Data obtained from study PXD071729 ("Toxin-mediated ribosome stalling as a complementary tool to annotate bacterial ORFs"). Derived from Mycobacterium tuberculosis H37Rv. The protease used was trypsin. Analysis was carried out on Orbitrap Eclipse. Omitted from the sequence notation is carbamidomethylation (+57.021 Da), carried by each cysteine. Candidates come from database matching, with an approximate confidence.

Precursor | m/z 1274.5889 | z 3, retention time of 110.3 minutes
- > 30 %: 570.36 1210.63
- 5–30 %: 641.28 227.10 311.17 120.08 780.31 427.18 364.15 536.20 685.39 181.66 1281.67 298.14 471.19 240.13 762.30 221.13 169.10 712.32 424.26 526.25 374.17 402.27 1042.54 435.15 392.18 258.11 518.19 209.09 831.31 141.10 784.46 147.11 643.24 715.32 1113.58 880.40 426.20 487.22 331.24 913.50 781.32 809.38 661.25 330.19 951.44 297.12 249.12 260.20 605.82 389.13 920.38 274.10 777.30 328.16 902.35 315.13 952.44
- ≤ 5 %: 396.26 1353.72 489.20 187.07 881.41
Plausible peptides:
#1 [+42.0106]-TTFDGDTSAGEAVDLTEANAFQDAAAPAEEVDPAAALK - 0.90
Molecular formula: C163H249N41O65
Theoretical neutral mass: 3820.7439 Da
Precursor error: +0.2 ppm
Cleavages seen: 14 of 37
Organism: Mycobacterium tuberculosis
Annotation: 120.08 [imm(F)], 141.10 [int(AP-28)], 147.11 [y1], 169.10 [int(AP)], 187.07 [int(GE)], 221.13 [int(TF-28)], 227.10 [b2-18], 240.13 [int(AAP)], 249.12 [int(TF)], 258.11 [int(AGE)], 260.20 [y2], 274.10 [int(GDT)], 297.12 [int(EAN-18)], 298.14 [int(PAE)], 311.17 [int(AAAP)], 315.13 [int(EAN)], 331.24 [y3], 364.15 [int(TFD)], 374.17 [b3-18], 389.13 [int(DGDT)], 392.18 [b3], 402.27 [y4], 424.26 [int(PAAAL)], 427.18 [int(PAEE)], 435.15 [int(FDGD)], 489.20 [b4-18], 526.25 [int(PAEEV)], 570.36 [y6], 605.82 [y12^2+], 641.28 [int(PAEEVD)], 685.39 [y7], 762.30 [b7-18], 780.31 [b7], 784.46 [y8], 913.50 [y9], 1042.54 [y10], 1113.58 [y11], 1210.63 [y12], 1281.67 [y13]